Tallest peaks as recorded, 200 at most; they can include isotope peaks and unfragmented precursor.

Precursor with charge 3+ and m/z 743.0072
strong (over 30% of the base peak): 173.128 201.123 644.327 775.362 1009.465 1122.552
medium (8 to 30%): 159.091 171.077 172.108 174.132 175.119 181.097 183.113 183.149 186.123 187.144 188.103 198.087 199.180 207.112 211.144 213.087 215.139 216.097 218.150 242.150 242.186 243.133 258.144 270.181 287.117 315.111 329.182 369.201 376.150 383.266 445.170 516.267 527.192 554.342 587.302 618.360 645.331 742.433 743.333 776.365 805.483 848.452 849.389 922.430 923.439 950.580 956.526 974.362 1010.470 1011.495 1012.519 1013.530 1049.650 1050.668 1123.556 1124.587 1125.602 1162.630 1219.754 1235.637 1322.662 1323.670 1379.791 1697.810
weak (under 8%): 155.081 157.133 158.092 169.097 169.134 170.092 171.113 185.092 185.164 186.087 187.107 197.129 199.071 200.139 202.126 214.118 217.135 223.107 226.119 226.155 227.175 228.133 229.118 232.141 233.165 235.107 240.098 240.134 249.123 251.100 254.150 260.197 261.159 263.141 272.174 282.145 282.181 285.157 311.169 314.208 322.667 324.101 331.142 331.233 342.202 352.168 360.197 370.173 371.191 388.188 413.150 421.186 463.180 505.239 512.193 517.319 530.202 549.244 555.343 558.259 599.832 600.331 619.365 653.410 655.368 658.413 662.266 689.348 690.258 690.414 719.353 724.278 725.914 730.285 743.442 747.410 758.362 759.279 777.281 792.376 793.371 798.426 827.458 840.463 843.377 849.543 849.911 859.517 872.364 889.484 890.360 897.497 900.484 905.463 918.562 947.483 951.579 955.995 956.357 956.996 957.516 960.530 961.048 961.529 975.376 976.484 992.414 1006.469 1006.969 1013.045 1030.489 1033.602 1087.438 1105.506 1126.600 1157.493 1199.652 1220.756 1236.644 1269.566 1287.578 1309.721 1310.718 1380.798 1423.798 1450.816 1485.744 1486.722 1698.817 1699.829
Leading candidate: QSPGC(+57.02)PDYSILSFMGAFHGR [99%]
Modifications: carbamidomethylation on C5
Chemical formula: C98H143N27O29S2
Theoretical neutral mass: 2225.9986 Da
Precursor error: +0.5 ppm
Share of listed intensity explained: 34%
Backbone bonds with an ion: 16 of 19
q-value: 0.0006
Species: Mus musculus
Measured neutral mass: 2226.000 Da
Termini: one end was not made by the enzyme
Fragment ions: {"175.119": "y1", "232.141": "y2", "369.201": "y3", "516.267": "y4", "587.302": "y5", "644.327": "y6", "322.667": "y6²⁺", "775.362": "y7", "388.188": "y7²⁺", "922.430": "y8", "1009.465": "y9", "505.239": "y9²⁺", "1122.552": "y10", "1235.637": "y11", "1322.662": "y12", "1485.744": "y13", "1697.810": "y15", "1006.469": "y18²⁺", "216.097": "b2", "370.173": "b4", "530.202": "b5", "158.092": "y1-NH3", "792.376": "y14-NH3²⁺", "198.087": "b2-H2O", "199.071": "b2-NH3", "512.193": "b5-H2O", "724.278": "b7-H2O", "974.362": "b9-H2O", "1087.438": "b10-H2O", "1287.578": "b12-H2O", "188.103": "a2", "285.157": "a3", "314.208": "int SIL", "315.111": "int PGC(+57.02)", "376.150": "int PDY", "463.180": "int PDYS", "527.192": "int PGC(+57.02)PD", "689.348": "int PDYSIL", "690.258": "int PGC(+57.02)PDY", "645.331": "y6 iso1", "776.365": "y7 iso1", "923.439": "y8 iso1", "1006.969": "y18²⁺ iso1", "1010.470": "y9 iso1", "1123.556": "y10 iso1", "1236.644": "y11 iso1", "1323.670": "y12 iso1", "1698.817": "y15 iso1", "1699.829": "y15 iso2"}

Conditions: Organism of origin: Mus musculus. Proteolysis: trypsin. Run on Q Exactive Plus, fragmented with HCD.